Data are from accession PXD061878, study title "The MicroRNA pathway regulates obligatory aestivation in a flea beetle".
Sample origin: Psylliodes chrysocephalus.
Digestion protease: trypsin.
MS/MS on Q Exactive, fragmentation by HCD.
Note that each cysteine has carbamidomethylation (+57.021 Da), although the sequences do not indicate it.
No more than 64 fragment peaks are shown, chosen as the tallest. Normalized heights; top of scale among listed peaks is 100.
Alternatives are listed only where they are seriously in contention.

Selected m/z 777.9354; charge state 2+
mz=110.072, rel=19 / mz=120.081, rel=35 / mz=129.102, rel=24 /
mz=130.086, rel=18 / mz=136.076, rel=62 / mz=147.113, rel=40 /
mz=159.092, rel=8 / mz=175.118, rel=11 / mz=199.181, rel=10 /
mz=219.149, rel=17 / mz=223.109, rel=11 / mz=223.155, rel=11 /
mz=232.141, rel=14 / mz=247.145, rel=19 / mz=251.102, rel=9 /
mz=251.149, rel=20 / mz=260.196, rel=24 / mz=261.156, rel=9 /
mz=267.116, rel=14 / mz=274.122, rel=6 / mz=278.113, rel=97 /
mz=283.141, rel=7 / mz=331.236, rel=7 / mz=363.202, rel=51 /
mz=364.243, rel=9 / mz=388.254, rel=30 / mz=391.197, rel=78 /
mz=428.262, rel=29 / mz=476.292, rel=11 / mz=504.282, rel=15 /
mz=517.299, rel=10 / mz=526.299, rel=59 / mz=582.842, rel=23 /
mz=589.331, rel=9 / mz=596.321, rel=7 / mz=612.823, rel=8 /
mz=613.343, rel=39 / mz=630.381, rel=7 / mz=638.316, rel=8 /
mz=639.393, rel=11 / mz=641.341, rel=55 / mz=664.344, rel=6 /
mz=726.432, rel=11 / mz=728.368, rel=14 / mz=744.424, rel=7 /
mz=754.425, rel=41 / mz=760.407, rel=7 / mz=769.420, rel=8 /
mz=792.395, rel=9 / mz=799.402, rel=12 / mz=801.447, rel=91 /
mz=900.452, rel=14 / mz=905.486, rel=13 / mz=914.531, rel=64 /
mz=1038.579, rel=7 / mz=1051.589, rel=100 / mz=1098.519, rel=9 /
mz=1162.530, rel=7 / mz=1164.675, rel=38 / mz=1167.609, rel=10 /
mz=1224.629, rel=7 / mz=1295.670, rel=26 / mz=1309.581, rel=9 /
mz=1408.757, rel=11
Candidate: GGYIIHIGNLEGALK
Confidence in the match: high, 99%
Modifications: none; Formula: C71H115N19O20; Calculated mass: 1553.8566 Da; Intensity explained: 73%; Source protein: Alanine--tRNA ligase (PSYICH_LOCUS14923, A0A9P0DFT0); Protein positions: 570-584; Precursor neutral mass: 1553.856 Da
Fragment annotation:
mz=110.072, rel=19, annotation=Imm-H / mz=120.081, rel=35, annotation=? / mz=129.102, rel=24, annotation=y1-H2O /
mz=130.086, rel=18, annotation=y1-NH3 / mz=136.076, rel=62, annotation=Imm-Y / mz=147.113, rel=40, annotation=y1 /
mz=159.092, rel=8, annotation=? / mz=175.118, rel=11, annotation=? / mz=199.181, rel=10, annotation=? /
mz=219.149, rel=17, annotation=? / mz=223.109, rel=11, annotation=? / mz=223.155, rel=11, annotation=int IH-CO /
mz=232.141, rel=14, annotation=? / mz=247.145, rel=19, annotation=? / mz=251.102, rel=9, annotation=? /
mz=251.149, rel=20, annotation=int IH / mz=260.196, rel=24, annotation=y2 / mz=261.156, rel=9, annotation=? /
mz=267.116, rel=14, annotation=? / mz=274.122, rel=6, annotation=? / mz=278.113, rel=97, annotation=b3 /
mz=283.141, rel=7, annotation=? / mz=331.236, rel=7, annotation=y3 / mz=363.202, rel=51, annotation=a4 /
mz=364.243, rel=9, annotation=? / mz=388.254, rel=30, annotation=y4 / mz=391.197, rel=78, annotation=b4 /
mz=428.262, rel=29, annotation=? / mz=476.292, rel=11, annotation=? / mz=504.282, rel=15, annotation=b5 /
mz=517.299, rel=10, annotation=y5 / mz=526.299, rel=59, annotation=y10²⁺ / mz=582.842, rel=23, annotation=y11²⁺ /
mz=589.331, rel=9, annotation=? / mz=596.321, rel=7, annotation=? / mz=612.823, rel=8, annotation=b12²⁺ /
mz=613.343, rel=39, annotation=? / mz=630.381, rel=7, annotation=y6 / mz=638.316, rel=8, annotation=? /
mz=639.393, rel=11, annotation=? / mz=641.341, rel=55, annotation=b6 / mz=664.344, rel=6, annotation=? /
mz=726.432, rel=11, annotation=a7 / mz=728.368, rel=14, annotation=? / mz=744.424, rel=7, annotation=y7 /
mz=754.425, rel=41, annotation=b7 / mz=760.407, rel=7, annotation=? / mz=769.420, rel=8, annotation=precursor-NH3²⁺ /
mz=792.395, rel=9, annotation=? / mz=799.402, rel=12, annotation=? / mz=801.447, rel=91, annotation=y8 /
mz=900.452, rel=14, annotation=? / mz=905.486, rel=13, annotation=? / mz=914.531, rel=64, annotation=y9 /
mz=1038.579, rel=7, annotation=b10 / mz=1051.589, rel=100, annotation=y10 / mz=1098.519, rel=9, annotation=? /
mz=1162.530, rel=7, annotation=? / mz=1164.675, rel=38, annotation=y11 / mz=1167.609, rel=10, annotation=b11 /
mz=1224.629, rel=7, annotation=b12 / mz=1295.670, rel=26, annotation=b13 / mz=1309.581, rel=9, annotation=? /
mz=1408.757, rel=11, annotation=b14
Probable second peptide in the scan: VFFDM[Oxidation]TADGQPVGR (2+, m/z 778.36): y1 175.12, y2 232.14, b2 247.15, y4 428.26, y6 613.34, y7 728.37, y8 799.40, y9 900.45, y12 1309.58